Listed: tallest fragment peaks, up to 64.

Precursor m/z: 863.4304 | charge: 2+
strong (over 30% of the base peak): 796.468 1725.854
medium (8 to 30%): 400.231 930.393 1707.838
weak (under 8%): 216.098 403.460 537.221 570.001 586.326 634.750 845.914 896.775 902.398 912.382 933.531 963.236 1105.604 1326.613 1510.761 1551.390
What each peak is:
400.231,y4+
586.326,y6+
796.468,y8+
933.531,y9+
1105.604,y11+
1510.761,y16+
216.098,b2+
930.393,b10+
1326.613,b14+
912.382,b10-H2O+
902.398,a10+
1725.854,prec+
Leading candidate: SQSSGSSATHPISVPGAR
Confidence: 90%
Lower-ranked matches: none in contention
Modified residues: none
Chemical formula: C70H116N24O27
Calculated monoisotopic mass: 1724.8442 Da
Error: +1.2 ppm
Matched intensity: 90%
Backbone bonds with an ion: 6 of 17
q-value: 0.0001
Protein: Insulin receptor substrate 2 (Irs2, P81122)
Protein positions: 303-320
Measured neutral mass: 1724.846 Da
Stretches of unproven order: S1-Q2, S3-S7, A8-T9, P11-I12, S13-V14, P15-R18

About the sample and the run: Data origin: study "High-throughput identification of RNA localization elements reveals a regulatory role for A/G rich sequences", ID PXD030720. The material is from Mus musculus. Sample details: material: RNA pull-down eluate from differentiated neuronal cell lysate; extract: desthiobiotinylated RNA affinity purification. Digested with trypsin. The data come from Q Exactive HF. The software merged each recognised isotope cluster into one peak at charge 1.